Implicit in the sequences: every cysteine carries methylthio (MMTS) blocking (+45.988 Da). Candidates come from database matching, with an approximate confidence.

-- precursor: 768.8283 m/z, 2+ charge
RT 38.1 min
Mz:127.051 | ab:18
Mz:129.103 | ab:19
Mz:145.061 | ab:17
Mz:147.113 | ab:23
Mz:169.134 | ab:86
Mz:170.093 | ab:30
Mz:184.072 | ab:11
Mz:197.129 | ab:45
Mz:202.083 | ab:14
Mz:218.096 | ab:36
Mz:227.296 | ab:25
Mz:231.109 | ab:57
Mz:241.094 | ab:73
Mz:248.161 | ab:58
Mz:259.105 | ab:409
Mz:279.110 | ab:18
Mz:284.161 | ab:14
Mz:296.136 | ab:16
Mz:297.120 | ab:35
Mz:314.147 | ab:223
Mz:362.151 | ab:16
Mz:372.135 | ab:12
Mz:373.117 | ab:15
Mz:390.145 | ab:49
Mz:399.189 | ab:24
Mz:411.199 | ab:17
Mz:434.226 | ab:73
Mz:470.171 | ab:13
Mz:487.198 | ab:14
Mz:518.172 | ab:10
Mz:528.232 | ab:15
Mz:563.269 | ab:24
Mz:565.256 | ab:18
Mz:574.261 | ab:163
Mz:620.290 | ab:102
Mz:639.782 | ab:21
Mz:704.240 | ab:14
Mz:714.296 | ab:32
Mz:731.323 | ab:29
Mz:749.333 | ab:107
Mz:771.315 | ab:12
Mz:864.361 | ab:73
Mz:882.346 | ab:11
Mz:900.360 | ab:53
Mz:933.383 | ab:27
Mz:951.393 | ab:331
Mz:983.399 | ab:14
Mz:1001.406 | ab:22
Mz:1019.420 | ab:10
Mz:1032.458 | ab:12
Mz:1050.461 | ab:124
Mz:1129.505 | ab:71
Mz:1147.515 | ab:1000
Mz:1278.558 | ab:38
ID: GSNMPVSDEGEGETK
Match confidence: confident
Modifications: none; Monoisotopic mass: 1535.6410 Da; Mass error: +0.7 ppm; Intensity explained: 85%; Bond coverage: 12 of 14
Assigned peaks:
Mz:127.051 | ab:18 | ion:b2-H2O
Mz:129.103 | ab:19 | ion:y1-H2O
Mz:145.061 | ab:17 | ion:b2
Mz:147.113 | ab:23 | ion:y1
Mz:169.134 | ab:86 | ion:internal-PV-CO
Mz:170.093 | ab:30 | ion:unassigned
Mz:184.072 | ab:11 | ion:internal-SN-H2O
Mz:197.129 | ab:45 | ion:internal-PV
Mz:202.083 | ab:14 | ion:internal-SN
Mz:218.096 | ab:36 | ion:unassigned
Mz:227.296 | ab:25 | ion:unassigned
Mz:231.109 | ab:57 | ion:a3
Mz:241.094 | ab:73 | ion:b3-H2O
Mz:248.161 | ab:58 | ion:y2
Mz:259.105 | ab:409 | ion:b3
Mz:279.110 | ab:18 | ion:unassigned
Mz:284.161 | ab:14 | ion:internal-PVS
Mz:296.136 | ab:16 | ion:unassigned
Mz:297.120 | ab:35 | ion:unassigned
Mz:314.147 | ab:223 | ion:unassigned
Mz:362.151 | ab:16 | ion:a4
Mz:372.135 | ab:12 | ion:b4-H2O
Mz:373.117 | ab:15 | ion:b4-NH3
Mz:390.145 | ab:49 | ion:b4
Mz:399.189 | ab:24 | ion:internal-PVSD
Mz:411.199 | ab:17 | ion:unassigned
Mz:434.226 | ab:73 | ion:y4
Mz:470.171 | ab:13 | ion:b5-NH3
Mz:487.198 | ab:14 | ion:b5
Mz:518.172 | ab:10 | ion:unassigned
Mz:528.232 | ab:15 | ion:internal-PVSDE
Mz:563.269 | ab:24 | ion:y5
Mz:565.256 | ab:18 | ion:y11-H2O++
Mz:574.261 | ab:163 | ion:y11++
Mz:620.290 | ab:102 | ion:y6
Mz:639.782 | ab:21 | ion:y12++
Mz:704.240 | ab:14 | ion:unassigned
Mz:714.296 | ab:32 | ion:unassigned
Mz:731.323 | ab:29 | ion:y7-H2O
Mz:749.333 | ab:107 | ion:y7
Mz:771.315 | ab:12 | ion:unassigned
Mz:864.361 | ab:73 | ion:y8
Mz:882.346 | ab:11 | ion:unassigned
Mz:900.360 | ab:53 | ion:unassigned
Mz:933.383 | ab:27 | ion:y9-H2O
Mz:951.393 | ab:331 | ion:y9
Mz:983.399 | ab:14 | ion:unassigned
Mz:1001.406 | ab:22 | ion:unassigned
Mz:1019.420 | ab:10 | ion:unassigned
Mz:1032.458 | ab:12 | ion:y10-H2O
Mz:1050.461 | ab:124 | ion:y10
Mz:1129.505 | ab:71 | ion:y11-H2O
Mz:1147.515 | ab:1000 | ion:y11
Mz:1278.558 | ab:38 | ion:y12

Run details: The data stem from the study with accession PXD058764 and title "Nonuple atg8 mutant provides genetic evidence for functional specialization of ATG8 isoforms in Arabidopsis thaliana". The sample was obtained from Arabidopsis thaliana. Sample details: strain: Col-0; material: seedlings, 7-day-old; extract: streptavidin pull-down of biotinylated proteins, on-bead trypsin digest. Proteins were digested with trypsin. Which instrument and fragmentation? Orbitrap Exploris 480 and HCD.